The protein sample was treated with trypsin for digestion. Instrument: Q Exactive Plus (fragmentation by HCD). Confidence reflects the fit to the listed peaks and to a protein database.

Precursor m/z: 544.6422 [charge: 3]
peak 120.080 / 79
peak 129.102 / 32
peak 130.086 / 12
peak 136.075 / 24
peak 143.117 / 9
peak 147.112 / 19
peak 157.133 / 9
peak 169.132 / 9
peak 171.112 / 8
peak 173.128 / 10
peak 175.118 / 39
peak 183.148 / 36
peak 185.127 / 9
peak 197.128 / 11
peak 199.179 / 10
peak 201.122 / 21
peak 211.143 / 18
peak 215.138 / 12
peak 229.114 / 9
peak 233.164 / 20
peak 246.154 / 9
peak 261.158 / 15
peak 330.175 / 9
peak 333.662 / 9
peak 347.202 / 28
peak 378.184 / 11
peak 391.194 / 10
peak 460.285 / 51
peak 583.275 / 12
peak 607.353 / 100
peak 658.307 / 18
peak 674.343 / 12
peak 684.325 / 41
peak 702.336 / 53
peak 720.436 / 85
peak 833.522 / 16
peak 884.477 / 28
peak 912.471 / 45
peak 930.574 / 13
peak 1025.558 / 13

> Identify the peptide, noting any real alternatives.
ERDVTTPILFLTAR
Probability correct: 99%
Could also be: none

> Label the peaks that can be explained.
[(175.118, "y1+"), (246.154, "y2+"), (347.202, "y3+"), (460.285, "y4+"), (607.353, "y5+"), (720.436, "y6+"), (833.522, "y7+"), (930.574, "y8+"), (702.336, "b6+"), (912.471, "b8+"), (1025.558, "b9+"), (330.175, "y3-NH3+"), (583.275, "b5-H2O+"), (684.325, "b6-H2O+"), (391.194, "b7-H2O++"), (674.343, "a6+"), (884.477, "a8+"), (173.128, "int VT-CO"), (183.148, "int PI-CO"), (197.128, "int LT-H2O"), (201.122, "int VT"), (211.143, "int PI"), (215.138, "int LT"), (233.164, "int LF-CO"), (261.158, "int LF"), (120.080, "immonium F")]

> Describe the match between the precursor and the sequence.
Calc. m/z 544.6420, error +0.3 ppm.

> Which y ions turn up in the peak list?
y1, y2, y3, y4, y5, y6, y7 and y8.

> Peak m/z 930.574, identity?
The peak at m/z 930.574 is the ion y8+, which here means the last 8 residues (PILFLTAR), charge 1+.

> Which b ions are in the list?
b6, b8 and b9.